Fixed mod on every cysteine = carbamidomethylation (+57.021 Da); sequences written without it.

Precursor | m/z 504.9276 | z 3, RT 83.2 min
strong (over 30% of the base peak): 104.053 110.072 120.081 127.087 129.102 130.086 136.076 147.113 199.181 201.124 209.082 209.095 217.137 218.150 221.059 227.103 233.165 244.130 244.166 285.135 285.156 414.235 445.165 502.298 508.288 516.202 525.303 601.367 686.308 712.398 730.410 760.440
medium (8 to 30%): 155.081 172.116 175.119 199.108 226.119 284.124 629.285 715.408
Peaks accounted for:
- y6, 601.367
- imm(F), 120.081
- b6, 686.308
- y5, 502.298
- y1, 147.113
- b3, 445.165
- y7, 730.410
- y1-H2O, 129.102
- b2, 285.135
- b4, 516.202
- imm(H), 110.072
- y7-H2O, 712.398
- y8(2+), 414.235
- internal-PE, 227.103
- internal-VAN, 285.156
- y1-NH3, 130.086
- internal-GP-CO, 127.087
- y2, 218.150
- y2-NH3, 201.124
- internal-GP, 155.081
- b5, 629.285
- internal-GPE, 284.124
- internal-PE-CO, 199.108
First choice: FHCALGPEVANVAK
Conf.: 99%
Next best: n/a
Modifications: only the fixed ones; Chemical formula: C67H105N19O19S; Calculated monoisotopic mass: 1511.7555 Da; Cleavages seen: 10 of 13; From protein: Polymeric immunoglobulin receptor (PIGR, P01833); Protein positions: 255-268; Species: Homo sapiens; Neutral mass: 1511.761 Da

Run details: The sample under study is from Homo sapiens. Experimental condition: material: stimulated saliva; extract: LysC and trypsin digest; method: nano-LC C18 reversed phase, Q Exactive HF, top12 DDA HCD. Fragmentation was carried out by HCD.